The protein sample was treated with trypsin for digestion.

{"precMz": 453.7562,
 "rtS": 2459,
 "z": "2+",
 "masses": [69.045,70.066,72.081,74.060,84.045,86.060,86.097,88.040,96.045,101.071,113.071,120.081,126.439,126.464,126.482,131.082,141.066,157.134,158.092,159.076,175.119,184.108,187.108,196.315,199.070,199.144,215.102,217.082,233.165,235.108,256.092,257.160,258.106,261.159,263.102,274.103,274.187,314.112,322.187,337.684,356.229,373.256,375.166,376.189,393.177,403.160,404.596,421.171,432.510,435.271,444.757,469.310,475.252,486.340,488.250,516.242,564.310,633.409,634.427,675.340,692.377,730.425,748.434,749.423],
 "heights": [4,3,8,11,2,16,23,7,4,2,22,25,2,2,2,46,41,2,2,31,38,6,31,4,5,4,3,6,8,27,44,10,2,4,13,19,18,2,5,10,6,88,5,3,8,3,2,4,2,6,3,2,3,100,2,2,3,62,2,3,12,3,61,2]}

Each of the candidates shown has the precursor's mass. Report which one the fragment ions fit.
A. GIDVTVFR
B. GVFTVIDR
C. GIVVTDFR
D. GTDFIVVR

D

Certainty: 0.99
Peak identities: {"175.119": "y_1", "274.187": "y_2", "373.256": "y_3", "486.340": "y_4", "633.409": "y_5", "748.434": "y_6", "159.076": "b_2", "274.103": "b_3", "421.171": "b_4", "158.092": "y_1-NH3", "257.160": "y_2-NH3", "356.229": "y_3-NH3", "469.310": "y_4-NH3", "730.425": "y_6-H2O", "141.066": "b_2-H2O", "256.092": "b_3-H2O", "403.160": "b_4-H2O", "516.242": "b_5-H2O", "131.082": "a_2", "393.177": "a_4", "199.070": "internal-TD-H2O", "199.144": "internal-VV", "217.082": "internal-TD", "233.165": "internal-FI-CO", "235.108": "internal-DF-CO", "261.159": "internal-FI", "263.102": "internal-DF", "376.189": "internal-DFI", "475.252": "internal-DFIV", "72.081": "imm. V", "74.060": "imm. T", "86.097": "imm. L/I", "88.040": "imm. D", "120.081": "imm. F"}